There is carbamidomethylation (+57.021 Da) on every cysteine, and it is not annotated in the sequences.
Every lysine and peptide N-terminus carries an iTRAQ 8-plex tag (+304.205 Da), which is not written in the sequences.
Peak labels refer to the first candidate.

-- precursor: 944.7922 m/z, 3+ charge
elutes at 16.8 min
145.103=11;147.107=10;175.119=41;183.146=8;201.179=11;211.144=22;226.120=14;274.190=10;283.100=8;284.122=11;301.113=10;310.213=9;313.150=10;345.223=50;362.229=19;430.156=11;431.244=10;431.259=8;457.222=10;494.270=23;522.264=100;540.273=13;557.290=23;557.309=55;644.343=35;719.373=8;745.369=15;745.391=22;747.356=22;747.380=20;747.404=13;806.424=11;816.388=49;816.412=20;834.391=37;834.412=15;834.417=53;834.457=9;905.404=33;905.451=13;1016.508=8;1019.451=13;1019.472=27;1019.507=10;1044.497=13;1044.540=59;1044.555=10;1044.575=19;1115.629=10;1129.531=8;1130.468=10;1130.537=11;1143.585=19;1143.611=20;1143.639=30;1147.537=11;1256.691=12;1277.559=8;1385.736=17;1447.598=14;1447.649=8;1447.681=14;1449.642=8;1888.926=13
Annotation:
* 175.119 = y1 +R
* 274.190 = y2 +V
* 345.223 = y3 +A
* 557.309 = y5 +PD
* 644.343 = y6 +S
* 745.391 = y7 +T
* 905.404 = y8 +C
* 1019.451 = y9 +N
* 1147.537 = y10 +Q
* 1447.598 = y13 +GNE
* 362.229 = b1 +G
* 522.264 = b2 +C
* 747.380 = b4 +PQ
* 834.412 = b5 +S
* 1044.540 = b7 +PL
* 1143.611 = b8 +V
* 1256.691 = b9 +I
* 1385.736 = b10 +E
* 540.273 = y5-NH3
* 1130.468 = y10-NH3
* 816.388 = b5-H2O
* 494.270 = a2
* 211.144 = internal-PL
* 226.120 = internal-PQ
* 284.122 = internal-PDA
* 301.113 = internal-EGN
* 310.213 = internal-PLV
* 313.150 = internal-PQS
* 430.156 = internal-EGNE
What it could be: {"GCPQSPLVIEGNEQNCTSPDAVR": "firm"}
PTMs: only the fixed ones | Molecular formula: C109[13C]7H190N35[15N]O42S2 | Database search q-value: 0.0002

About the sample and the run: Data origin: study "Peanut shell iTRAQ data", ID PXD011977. Taxon: Arachis hypogaea. Conditions of this sample: run type: fraction series; material: shell; extract: high-pH reversed-phase peptide fraction; itraq channels: mixed treatment conditions. The digestion used trypsin. The mass spectrometer was TripleTOF 5600.